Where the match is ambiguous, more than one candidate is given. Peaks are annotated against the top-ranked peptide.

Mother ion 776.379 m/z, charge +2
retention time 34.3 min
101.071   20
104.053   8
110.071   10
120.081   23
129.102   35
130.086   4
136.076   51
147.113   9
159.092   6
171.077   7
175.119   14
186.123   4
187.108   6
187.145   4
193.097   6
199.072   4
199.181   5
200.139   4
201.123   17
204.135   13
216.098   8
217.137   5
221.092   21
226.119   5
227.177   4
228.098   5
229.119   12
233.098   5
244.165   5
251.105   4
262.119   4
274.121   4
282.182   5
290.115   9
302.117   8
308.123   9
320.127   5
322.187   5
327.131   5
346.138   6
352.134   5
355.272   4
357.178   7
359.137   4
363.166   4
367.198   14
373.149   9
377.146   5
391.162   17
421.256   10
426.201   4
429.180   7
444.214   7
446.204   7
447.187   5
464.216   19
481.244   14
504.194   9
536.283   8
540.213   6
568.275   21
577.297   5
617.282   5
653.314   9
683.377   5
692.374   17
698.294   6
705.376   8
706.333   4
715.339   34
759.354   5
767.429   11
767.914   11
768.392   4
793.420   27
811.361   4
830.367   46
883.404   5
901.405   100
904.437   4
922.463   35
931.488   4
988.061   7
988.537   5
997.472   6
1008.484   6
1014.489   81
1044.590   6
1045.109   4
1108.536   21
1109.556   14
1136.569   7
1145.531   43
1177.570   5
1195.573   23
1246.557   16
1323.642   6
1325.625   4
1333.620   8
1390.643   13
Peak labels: 175.119: y1 +R, 322.187: y2 +F, 421.256: y3 +V, 536.283: y4 +D, 692.374: y6 +GV, 793.420: y7 +T, 922.463: y8 +E, 1108.536: y9 +W, 1195.573: y10 +S, 1323.642: y11 +Q, 229.119: b2 +VE, 357.178: b3 +Q, 444.214: b4 +S, 1177.570: y10-H2O, 653.314: y11-H2O(2+), 426.201: b4-H2O, 201.123: a2, 101.071: immonium Q, 120.081: immonium F, 159.092: immonium W
Call: VEQSWETGVDVFR (confidence 99%)
Mods: none
Molecular formula: C69H102N18O23
Explained intensity: 23%
Cleavages seen: 10 of 12
From protein: Pyruvate carboxylase (Celly_0558, F0RAK0)
Residues: 633-645
Precursor neutral mass: 1550.743 Da
Cleavage: one end was not made by the enzyme
Order not fixed by the main ion series: V1-E2, G8-V9

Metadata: The study's record names Cellulophaga lytica and Pseudosulfitobacter pseudonitzschiae. Digestion enzyme: trypsin. The mass spectrometer used was Orbitrap Exploris 480, with HCD as the fragmentation method.